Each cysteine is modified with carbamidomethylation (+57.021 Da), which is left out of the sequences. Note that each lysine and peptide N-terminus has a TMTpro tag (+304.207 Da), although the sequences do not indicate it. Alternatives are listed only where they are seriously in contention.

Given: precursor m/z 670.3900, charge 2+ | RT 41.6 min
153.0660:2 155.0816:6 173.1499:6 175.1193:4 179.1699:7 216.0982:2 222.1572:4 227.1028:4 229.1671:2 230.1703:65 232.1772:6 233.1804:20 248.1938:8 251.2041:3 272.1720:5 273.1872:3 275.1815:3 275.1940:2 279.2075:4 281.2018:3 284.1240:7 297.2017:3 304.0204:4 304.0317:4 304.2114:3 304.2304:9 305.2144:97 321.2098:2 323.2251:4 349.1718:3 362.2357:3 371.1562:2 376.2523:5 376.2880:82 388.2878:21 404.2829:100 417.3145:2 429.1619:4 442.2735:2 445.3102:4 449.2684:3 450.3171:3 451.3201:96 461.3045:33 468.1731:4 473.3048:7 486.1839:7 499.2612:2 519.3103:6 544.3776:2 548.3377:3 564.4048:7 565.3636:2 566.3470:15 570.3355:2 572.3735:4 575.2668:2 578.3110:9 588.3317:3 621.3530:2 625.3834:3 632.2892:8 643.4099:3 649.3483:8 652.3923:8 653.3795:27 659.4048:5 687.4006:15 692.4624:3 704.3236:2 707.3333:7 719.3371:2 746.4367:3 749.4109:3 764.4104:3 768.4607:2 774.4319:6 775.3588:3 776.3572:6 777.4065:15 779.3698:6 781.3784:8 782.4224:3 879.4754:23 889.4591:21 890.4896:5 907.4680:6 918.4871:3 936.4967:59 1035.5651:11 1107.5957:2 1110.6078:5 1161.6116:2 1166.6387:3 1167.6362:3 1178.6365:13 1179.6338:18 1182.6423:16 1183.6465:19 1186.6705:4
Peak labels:
451.3201	y1
566.3470	y2
653.3795	y3
782.4224	y4
879.4754	y5
936.4967	y6
404.2829	b1
461.3045	b2
687.4006	b4
774.4319	b5
889.4591	b6
548.3377	y2-18
764.4104	y4-18
918.4871	y6-18
376.2880	a1
659.4048	a4
746.4367	a5
155.0816	internal GP
227.1028	internal PE
284.1240	internal GPE
371.1562	internal GPES
429.1619	internal PESD
305.2144	tag ion
Candidate peptides:
1) VGPESDK: near certain
Modifications: only the fixed ones; Formula: C46[13C]14H100N10[15N]4O19; From protein: Fibrinogen gamma chain (Fgg, P02680); Neutral mass: 1338.765 Da
Probably co-isolated: GSEAQLK, charge 2, m/z 670.91; its peaks: b2 449.2684, y2 564.4048, b3 578.3110, b4 649.3483, y3 692.4624, b5 777.4065, b6 890.4896

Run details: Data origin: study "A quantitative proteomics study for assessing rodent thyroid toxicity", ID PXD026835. Origin (species): Rattus norvegicus. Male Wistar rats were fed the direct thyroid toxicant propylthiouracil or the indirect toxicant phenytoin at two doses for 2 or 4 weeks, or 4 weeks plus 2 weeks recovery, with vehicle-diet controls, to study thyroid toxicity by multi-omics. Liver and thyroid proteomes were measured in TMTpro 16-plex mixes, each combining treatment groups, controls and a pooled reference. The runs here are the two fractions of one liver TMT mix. Recorded for this sample: strain: Wistar (RjHan:WI), male; material: liver; fraction: 1. The sample was digested using trypsin. The instrument in this experiment was Q Exactive HF; ions were fragmented by HCD.